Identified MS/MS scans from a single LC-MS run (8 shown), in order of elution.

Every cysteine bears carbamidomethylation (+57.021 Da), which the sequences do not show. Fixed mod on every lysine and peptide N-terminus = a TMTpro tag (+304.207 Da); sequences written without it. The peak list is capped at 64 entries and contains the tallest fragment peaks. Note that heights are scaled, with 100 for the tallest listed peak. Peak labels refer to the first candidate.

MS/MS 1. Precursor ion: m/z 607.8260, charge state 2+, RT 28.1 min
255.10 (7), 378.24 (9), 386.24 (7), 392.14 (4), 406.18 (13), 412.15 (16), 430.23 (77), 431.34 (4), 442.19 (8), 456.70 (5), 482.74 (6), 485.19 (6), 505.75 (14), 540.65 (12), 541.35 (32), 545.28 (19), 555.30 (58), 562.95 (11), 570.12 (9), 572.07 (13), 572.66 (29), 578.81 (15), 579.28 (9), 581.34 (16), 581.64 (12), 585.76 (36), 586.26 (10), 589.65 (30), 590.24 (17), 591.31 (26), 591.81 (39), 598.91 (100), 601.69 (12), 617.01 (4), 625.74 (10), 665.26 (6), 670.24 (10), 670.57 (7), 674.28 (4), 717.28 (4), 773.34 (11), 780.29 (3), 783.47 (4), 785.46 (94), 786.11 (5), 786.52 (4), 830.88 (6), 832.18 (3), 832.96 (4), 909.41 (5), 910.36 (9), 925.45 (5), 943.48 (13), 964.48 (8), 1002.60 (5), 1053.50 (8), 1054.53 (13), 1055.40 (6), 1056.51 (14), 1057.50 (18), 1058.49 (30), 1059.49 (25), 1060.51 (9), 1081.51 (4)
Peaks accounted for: {"430.23": "y4", "545.28": "y5", "674.28": "y6", "773.34": "y7", "442.19": "b1", "541.35": "b2", "785.46": "b4", "943.48": "b6", "255.10": "y2-NH3", "925.45": "b6-H2O", "598.91": "precursor-H2O++", "431.34": "y4 iso1"}
Likeliest peptide: HVEDGTPR
Assignment confidence: confident
Mass error: -0.1 ppm
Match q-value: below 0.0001
Neutral mass: 1213.637 Da

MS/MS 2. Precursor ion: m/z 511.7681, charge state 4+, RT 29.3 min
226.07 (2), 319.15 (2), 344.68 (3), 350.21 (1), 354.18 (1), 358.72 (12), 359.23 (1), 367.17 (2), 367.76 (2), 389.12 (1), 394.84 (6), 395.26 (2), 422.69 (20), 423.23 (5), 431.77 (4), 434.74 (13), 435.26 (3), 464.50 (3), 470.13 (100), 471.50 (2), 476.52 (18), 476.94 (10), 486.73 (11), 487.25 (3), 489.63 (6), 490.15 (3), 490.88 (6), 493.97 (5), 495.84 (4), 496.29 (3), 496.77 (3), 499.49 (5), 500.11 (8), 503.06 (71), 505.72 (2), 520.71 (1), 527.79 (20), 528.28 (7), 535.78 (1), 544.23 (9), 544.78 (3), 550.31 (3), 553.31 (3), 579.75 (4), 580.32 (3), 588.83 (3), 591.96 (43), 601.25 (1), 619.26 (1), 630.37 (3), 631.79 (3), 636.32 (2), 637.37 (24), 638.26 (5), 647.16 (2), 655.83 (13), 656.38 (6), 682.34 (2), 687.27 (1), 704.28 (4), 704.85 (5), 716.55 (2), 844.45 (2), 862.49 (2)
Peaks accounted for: {"434.74": "y8++", "527.79": "y10++", "591.96": "y11++", "655.83": "y12++", "550.31": "b3", "553.31": "b8++", "588.83": "b9++", "544.23": "b8-H2O++", "470.13": "y9++ or y13+++", "637.37": "b4 or b10++"}
Likeliest peptide: STGSPQQDAPGRPASQR
Assignment confidence: fairly confident
Mass error: +0.7 ppm
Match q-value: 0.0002
Neutral mass: 2043.043 Da

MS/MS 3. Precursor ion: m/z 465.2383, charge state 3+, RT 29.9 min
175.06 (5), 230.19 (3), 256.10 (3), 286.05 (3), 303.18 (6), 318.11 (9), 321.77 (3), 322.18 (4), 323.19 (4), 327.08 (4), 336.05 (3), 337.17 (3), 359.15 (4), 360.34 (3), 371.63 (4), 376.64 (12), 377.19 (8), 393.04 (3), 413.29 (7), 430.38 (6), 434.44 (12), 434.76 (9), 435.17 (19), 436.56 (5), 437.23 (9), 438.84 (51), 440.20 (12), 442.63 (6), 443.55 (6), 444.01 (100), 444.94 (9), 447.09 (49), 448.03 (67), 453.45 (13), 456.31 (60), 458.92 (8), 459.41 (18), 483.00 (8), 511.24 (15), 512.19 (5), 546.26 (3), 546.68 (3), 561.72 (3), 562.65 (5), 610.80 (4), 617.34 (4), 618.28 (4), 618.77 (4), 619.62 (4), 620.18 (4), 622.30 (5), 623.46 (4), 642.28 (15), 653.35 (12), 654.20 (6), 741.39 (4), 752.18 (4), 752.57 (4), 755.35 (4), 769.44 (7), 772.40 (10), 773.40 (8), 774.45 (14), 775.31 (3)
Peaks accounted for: {"175.06": "y1", "303.18": "y2", "440.20": "y3", "511.24": "y4", "642.28": "y5", "321.77": "y5++", "741.39": "y6", "653.35": "b4", "376.64": "b5++", "459.41": "precursor-H2O+++", "512.19": "y4 iso1", "654.20": "b4 iso1"}
Likeliest peptide: GGSM(ox)VMAHQR
Assignment confidence: fairly confident
Mass error: +0.3 ppm
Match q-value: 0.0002
Neutral mass: 1392.693 Da

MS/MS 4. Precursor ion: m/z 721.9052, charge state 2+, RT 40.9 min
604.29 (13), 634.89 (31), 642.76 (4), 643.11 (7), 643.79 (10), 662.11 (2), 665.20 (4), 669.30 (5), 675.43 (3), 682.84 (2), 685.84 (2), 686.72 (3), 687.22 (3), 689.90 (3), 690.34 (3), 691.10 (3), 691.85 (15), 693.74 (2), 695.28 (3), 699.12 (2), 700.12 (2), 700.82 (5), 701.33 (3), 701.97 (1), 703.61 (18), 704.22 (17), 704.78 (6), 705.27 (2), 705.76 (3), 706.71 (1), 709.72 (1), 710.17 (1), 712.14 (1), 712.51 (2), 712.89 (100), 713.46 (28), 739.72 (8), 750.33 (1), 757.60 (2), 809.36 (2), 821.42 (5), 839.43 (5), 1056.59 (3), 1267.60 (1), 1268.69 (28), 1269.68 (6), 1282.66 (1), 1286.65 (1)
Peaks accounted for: {"839.43": "y7", "604.29": "b3", "675.43": "b4", "1056.59": "b7", "1268.69": "b9", "634.89": "b9++", "821.42": "y7-H2O", "712.89": "precursor-H2O++", "1269.68": "b9 iso1"}
Likeliest peptide: GLEAPQRPDR
Assignment confidence: fairly confident
Mass error: -0.3 ppm
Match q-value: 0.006
Neutral mass: 1441.796 Da

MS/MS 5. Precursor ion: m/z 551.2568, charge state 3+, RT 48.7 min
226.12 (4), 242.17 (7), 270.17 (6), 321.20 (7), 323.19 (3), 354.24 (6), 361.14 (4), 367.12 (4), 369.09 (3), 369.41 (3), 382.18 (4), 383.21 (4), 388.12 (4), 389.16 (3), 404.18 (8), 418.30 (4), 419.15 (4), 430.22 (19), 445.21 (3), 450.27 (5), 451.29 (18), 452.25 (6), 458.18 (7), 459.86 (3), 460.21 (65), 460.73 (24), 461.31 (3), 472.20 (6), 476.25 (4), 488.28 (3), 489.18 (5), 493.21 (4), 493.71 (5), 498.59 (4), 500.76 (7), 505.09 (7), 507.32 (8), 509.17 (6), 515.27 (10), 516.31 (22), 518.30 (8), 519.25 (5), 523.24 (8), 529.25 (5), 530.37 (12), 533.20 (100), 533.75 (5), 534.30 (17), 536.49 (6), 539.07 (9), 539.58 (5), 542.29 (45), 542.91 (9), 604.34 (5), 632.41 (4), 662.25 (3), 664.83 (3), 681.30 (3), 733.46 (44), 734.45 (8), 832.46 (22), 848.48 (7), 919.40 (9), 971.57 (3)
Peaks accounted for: {"361.14": "y3", "476.25": "y4", "662.25": "y6", "919.40": "y8", "460.21": "y8++", "418.30": "b1", "533.20": "b2", "604.34": "b3", "733.46": "b4", "458.18": "y4-H2O", "529.25": "y5-H2O", "530.37": "y5-NH3", "451.29": "y8-H2O++", "515.27": "b2-H2O", "734.45": "b4 iso1"}
Likeliest peptide: LDAEPCDADGER
Assignment confidence: confident
Mass error: +0.3 ppm
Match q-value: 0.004
Neutral mass: 1650.749 Da

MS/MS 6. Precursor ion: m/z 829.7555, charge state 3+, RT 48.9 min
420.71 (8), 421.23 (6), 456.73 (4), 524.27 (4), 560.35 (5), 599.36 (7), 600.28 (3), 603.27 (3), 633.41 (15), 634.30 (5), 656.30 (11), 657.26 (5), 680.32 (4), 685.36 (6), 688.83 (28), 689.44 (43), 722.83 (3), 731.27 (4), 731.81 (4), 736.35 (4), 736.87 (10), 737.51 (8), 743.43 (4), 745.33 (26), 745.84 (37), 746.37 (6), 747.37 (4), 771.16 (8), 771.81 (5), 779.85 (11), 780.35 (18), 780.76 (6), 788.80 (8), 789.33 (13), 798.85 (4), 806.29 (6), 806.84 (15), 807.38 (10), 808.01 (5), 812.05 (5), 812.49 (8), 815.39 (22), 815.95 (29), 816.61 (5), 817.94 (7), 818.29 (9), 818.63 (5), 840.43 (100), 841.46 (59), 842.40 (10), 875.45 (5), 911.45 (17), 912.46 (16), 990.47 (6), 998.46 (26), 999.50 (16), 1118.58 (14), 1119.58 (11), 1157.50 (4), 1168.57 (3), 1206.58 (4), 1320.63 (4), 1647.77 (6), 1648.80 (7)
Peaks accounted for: {"599.36": "y5", "656.30": "y6", "743.43": "y7", "840.43": "y8", "420.71": "y8++", "911.45": "y9", "998.46": "y10", "1168.57": "y12", "685.36": "y14++", "806.84": "y17++", "633.41": "b4", "875.45": "b6", "990.47": "b7", "1118.58": "b9", "688.83": "b12++", "745.84": "b13++", "789.33": "b14++", "1647.77": "b15", "736.35": "b13-H2O++", "779.85": "b14-H2O++", "815.39": "b15-H2O++", "421.23": "a2", "600.28": "y5 iso1", "634.30": "b4 iso1", "657.26": "y6 iso1", "841.46": "y8 iso1", "999.50": "y10 iso1", "1119.58": "b9 iso1", "1648.80": "b15 iso1"}
Likeliest peptide: GSAINQDGASNGLSAPSGPAQQR
Assignment confidence: confident
Mass error: +0.5 ppm
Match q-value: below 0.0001
Neutral mass: 2486.245 Da

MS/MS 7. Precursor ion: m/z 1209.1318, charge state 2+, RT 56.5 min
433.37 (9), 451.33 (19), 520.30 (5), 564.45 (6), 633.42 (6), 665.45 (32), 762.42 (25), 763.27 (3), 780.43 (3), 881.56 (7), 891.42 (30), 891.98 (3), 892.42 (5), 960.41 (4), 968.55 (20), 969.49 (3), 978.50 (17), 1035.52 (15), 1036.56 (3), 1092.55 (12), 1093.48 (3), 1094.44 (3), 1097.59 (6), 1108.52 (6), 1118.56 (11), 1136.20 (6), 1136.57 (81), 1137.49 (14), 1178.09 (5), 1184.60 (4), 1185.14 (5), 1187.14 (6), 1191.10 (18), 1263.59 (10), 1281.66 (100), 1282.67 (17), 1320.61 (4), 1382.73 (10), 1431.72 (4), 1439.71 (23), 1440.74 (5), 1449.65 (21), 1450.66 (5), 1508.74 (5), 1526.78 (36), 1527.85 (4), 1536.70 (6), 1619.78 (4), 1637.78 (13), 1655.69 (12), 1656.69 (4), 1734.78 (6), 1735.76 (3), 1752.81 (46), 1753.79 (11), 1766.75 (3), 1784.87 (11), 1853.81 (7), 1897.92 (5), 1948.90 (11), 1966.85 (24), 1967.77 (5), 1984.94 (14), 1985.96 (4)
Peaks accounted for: {"451.33": "y1", "564.45": "y2", "665.45": "y3", "780.43": "y4", "881.56": "y5", "968.55": "y6", "1097.59": "y7", "1184.60": "y8", "1281.66": "y9", "1382.73": "y10", "1439.71": "y11", "1526.78": "y12", "1655.69": "y13", "1784.87": "y14", "1897.92": "y15", "1984.94": "y16", "520.30": "b2", "633.42": "b3", "762.42": "b4", "891.42": "b5", "978.50": "b6", "1035.52": "b7", "1136.57": "b8", "1320.61": "b10", "1449.65": "b11", "1536.70": "b12", "1637.78": "b13", "1752.81": "b14", "1853.81": "b15", "1966.85": "b16", "1263.59": "y9-H2O", "960.41": "b6-H2O", "1118.56": "b8-H2O", "1431.72": "b11-H2O", "1619.78": "b13-H2O", "1734.78": "b14-H2O", "1948.90": "b16-H2O", "1108.52": "a8", "433.37": "b1 or y1-H2O", "763.27": "b4 iso1", "969.49": "y6 iso1", "1036.56": "b7 iso1", "1137.49": "b8 iso1", "1282.67": "y9 iso1", "1440.74": "y11 iso1", "1450.66": "b11 iso1", "1527.85": "y12 iso1", "1656.69": "y13 iso1", "1753.79": "b14 iso1", "1967.77": "b16 iso1", "1985.96": "y16 iso1"}
Likeliest peptide: QSLEESGTPSESTDTLK
Assignment confidence: confident
Mass error: +1.0 ppm
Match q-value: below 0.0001
Neutral mass: 2416.249 Da

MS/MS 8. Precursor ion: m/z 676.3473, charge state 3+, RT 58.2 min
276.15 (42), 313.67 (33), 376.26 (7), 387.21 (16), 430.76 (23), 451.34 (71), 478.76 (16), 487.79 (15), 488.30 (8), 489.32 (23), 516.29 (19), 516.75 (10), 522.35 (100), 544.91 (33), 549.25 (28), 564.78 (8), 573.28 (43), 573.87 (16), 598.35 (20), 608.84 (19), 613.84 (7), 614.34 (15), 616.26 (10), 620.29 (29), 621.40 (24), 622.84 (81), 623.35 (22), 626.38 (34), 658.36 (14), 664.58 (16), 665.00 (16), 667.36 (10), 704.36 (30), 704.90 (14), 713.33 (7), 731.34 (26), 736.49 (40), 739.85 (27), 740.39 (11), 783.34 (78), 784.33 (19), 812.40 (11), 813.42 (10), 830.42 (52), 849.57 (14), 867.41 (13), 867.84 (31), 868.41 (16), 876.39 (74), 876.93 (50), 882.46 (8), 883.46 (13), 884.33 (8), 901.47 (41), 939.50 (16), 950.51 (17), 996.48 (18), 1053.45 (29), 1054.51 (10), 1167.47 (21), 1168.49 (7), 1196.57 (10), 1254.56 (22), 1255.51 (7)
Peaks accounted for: {"276.15": "y2", "549.25": "y5", "620.29": "y6", "783.34": "y7", "882.46": "y8", "939.50": "y9", "996.48": "y10", "1053.45": "y11", "1167.47": "y12", "1254.56": "y13", "376.26": "b1", "489.32": "b2", "626.38": "b3", "313.67": "b3++", "387.21": "b4++", "430.76": "b5++", "487.79": "b6++", "516.29": "b7++", "544.91": "b8++", "573.28": "b9++", "622.84": "b10++", "704.36": "b11++", "739.85": "b12++", "876.39": "b15++", "613.84": "b10-H2O++", "867.41": "b15-H2O++", "598.35": "a3", "784.33": "y7 iso1", "1054.51": "y11 iso1", "1168.49": "y12 iso1", "1255.51": "y13 iso1"}
Likeliest peptide: ALHFSNGGGVYAGTDTR
Assignment confidence: confident
Mass error: +0.4 ppm
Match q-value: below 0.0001
Neutral mass: 2026.020 Da

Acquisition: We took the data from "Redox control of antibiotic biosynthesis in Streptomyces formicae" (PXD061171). The sample is from Streptomyces formicae. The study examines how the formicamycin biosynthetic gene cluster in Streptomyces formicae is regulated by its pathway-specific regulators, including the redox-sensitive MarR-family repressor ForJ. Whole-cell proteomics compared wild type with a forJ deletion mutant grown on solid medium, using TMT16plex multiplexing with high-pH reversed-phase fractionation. The sample: material: whole-cell biomass; medium: SFM agar; time: 5 days growth. Protease for the digest: trypsin. Fragmentation by CID; spectra measured on Orbitrap Eclipse. MS2 resolution: low (0.5 m/z tolerance).